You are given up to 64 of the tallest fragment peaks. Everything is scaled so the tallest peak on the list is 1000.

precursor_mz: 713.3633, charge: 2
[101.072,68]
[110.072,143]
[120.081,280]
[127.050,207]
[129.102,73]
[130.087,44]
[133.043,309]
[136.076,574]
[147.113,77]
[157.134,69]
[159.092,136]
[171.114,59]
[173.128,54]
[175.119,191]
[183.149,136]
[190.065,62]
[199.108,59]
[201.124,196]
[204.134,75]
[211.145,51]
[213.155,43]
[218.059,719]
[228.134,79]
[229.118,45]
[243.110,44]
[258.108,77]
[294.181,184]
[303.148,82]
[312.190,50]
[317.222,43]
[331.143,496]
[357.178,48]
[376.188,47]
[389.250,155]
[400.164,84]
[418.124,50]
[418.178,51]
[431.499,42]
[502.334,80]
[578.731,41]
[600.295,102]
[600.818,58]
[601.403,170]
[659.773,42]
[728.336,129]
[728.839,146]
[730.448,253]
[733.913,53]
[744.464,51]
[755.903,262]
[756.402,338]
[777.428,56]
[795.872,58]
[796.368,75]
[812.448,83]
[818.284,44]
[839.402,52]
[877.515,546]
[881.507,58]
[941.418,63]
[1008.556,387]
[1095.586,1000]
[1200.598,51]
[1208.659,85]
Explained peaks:
175.119  y1
389.250  y3
502.334  y4
601.403  y5
730.448  y6
877.515  y7
1008.556  y8
1095.586  y9
218.059  b2
331.143  b3
418.178  b4
400.164  b4-H2O
133.043  a1
190.065  a2
303.148  a3
171.114  int. GL
173.128  int. LS-CO
201.124  int. LS
229.118  int. EV
376.188  int. FEV
120.081  imm(F)
Plausible peptides:
- C(cam)GLSMFEVILTR (prob. 99%)
Molecular formula: C62H104N16O18S2
Error: -2.5 ppm
Backbone bonds with an ion: 9 of 11
Measured neutral mass: 1424.712 Da
Order taken from the database: C1-G2, L10-T11

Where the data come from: Species: Homo sapiens. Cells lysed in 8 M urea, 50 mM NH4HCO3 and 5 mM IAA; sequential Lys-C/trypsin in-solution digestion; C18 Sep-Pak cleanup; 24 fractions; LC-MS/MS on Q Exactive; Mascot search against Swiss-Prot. Frag. method: HCD.